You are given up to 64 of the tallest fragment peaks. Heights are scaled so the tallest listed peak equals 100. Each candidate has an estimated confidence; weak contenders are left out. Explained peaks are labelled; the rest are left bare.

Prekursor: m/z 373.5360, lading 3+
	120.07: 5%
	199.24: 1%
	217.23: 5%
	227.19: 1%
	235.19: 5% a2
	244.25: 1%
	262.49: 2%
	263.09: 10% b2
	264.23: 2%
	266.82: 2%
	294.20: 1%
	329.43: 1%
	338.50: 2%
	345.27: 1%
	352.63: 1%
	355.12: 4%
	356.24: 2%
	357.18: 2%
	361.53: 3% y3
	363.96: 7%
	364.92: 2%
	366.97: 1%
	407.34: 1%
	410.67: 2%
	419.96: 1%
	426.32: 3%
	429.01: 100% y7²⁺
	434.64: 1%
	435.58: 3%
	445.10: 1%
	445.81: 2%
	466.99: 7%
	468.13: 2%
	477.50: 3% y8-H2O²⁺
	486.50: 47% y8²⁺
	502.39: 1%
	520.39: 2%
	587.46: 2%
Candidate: FDIRPEVSR
Posterior probability: 0.98
Elemental formula: C49H79N15O15
Explained intensity: 70%
Bond coverage: 3 of 8
Precursor neutral mass: 1117.586 Da
Stretches of unproven order: I3-E6, V7-R9

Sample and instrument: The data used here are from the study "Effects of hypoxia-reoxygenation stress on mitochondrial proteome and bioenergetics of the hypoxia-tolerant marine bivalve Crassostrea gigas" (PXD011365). Species: Magallana gigas. Recorded for this sample: material: gill mitochondria. Digested with trypsin. The peptide ions were fragmented by CID. Low-resolution MS/MS; allow 0.5 m/z on fragment masses.